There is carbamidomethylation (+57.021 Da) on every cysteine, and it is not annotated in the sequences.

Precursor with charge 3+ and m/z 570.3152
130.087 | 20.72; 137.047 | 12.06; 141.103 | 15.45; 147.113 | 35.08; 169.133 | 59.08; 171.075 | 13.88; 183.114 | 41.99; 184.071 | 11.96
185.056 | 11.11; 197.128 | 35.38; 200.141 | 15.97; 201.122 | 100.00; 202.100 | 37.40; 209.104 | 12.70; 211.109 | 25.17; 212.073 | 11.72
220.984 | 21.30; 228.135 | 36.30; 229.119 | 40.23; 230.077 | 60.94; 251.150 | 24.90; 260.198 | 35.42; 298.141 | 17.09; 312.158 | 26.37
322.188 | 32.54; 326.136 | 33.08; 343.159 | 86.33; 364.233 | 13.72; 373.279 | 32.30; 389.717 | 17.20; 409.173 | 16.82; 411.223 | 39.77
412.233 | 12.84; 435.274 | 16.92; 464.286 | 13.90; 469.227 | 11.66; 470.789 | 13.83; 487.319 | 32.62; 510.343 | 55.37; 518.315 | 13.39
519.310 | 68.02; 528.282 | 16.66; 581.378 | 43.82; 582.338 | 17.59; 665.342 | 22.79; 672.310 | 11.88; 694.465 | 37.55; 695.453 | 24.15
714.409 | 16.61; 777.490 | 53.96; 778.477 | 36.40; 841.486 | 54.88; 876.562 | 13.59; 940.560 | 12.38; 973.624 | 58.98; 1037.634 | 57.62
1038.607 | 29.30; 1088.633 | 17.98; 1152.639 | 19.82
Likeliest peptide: INDLTDPVM[+15.9949]LAHLLK
Probability correct: 0.99
Runners-up: none found
PTMs: oxidation on M9 | Chemical formula: C76H129N19O23S | Precursor error: +0.5 ppm | Bond coverage: 12 of 14 | From protein: Glyceraldehyde-3-phosphate dehydrogenase (gap, A0A0H2ZNS0) | Residues: 32-46 | Taxon: Streptococcus pneumoniae | Stretches of unproven order: I1-N2, L4-T5
Fragment ions:
130.087 | 20.72 y1-NH3; 137.047 | 12.06 ?; 141.103 | 15.45 ?; 147.113 | 35.08 y1; 169.133 | 59.08 ?; 171.075 | 13.88 ?; 183.114 | 41.99 ?; 184.071 | 11.96 ?
185.056 | 11.11 ?; 197.128 | 35.38 ?; 200.141 | 15.97 a2; 201.122 | 100.00 ?; 202.100 | 37.40 ?; 209.104 | 12.70 ?; 211.109 | 25.17 b2-NH3; 212.073 | 11.72 ?
220.984 | 21.30 ?; 228.135 | 36.30 b2; 229.119 | 40.23 ?; 230.077 | 60.94 ?; 251.150 | 24.90 ?; 260.198 | 35.42 y2; 298.141 | 17.09 ?; 312.158 | 26.37 int. DPV
322.188 | 32.54 int. LAH; 326.136 | 33.08 b3-NH3; 343.159 | 86.33 b3; 364.233 | 13.72 int. HLL; 373.279 | 32.30 y3; 389.717 | 17.20 ?; 409.173 | 16.82 ?; 411.223 | 39.77 ?
412.233 | 12.84 ?; 435.274 | 16.92 int. LAHL; 464.286 | 13.90 ?; 469.227 | 11.66 ?; 470.789 | 13.83 y8++; 487.319 | 32.62 ?; 510.343 | 55.37 y4; 518.315 | 13.39 ?
519.310 | 68.02 y9++; 528.282 | 16.66 int. PVM[+15.9949]LA; 581.378 | 43.82 y5; 582.338 | 17.59 ?; 665.342 | 22.79 int. PVM[+15.9949]LAH; 672.310 | 11.88 b6; 694.465 | 37.55 y6; 695.453 | 24.15 ?
714.409 | 16.61 ?; 777.490 | 53.96 ?; 778.477 | 36.40 ?; 841.486 | 54.88 y7; 876.562 | 13.59 y8-CH4SO; 940.560 | 12.38 y8; 973.624 | 58.98 y9-CH4SO; 1037.634 | 57.62 y9
1038.607 | 29.30 ?; 1088.633 | 17.98 ?; 1152.639 | 19.82 y10

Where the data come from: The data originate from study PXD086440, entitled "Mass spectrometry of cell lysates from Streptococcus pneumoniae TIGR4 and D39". Species in the dataset: Streptococcus pneumoniae TIGR4 and Streptococcus pneumoniae D39. Sample details: strain: D39; genotype: wild type; material: cell lysate; extract: size-exclusion fractions 4-5, >10 kDa, SDS-PAGE band. Proteins were cut into peptides with trypsin. Spectra from Q Exactive HF.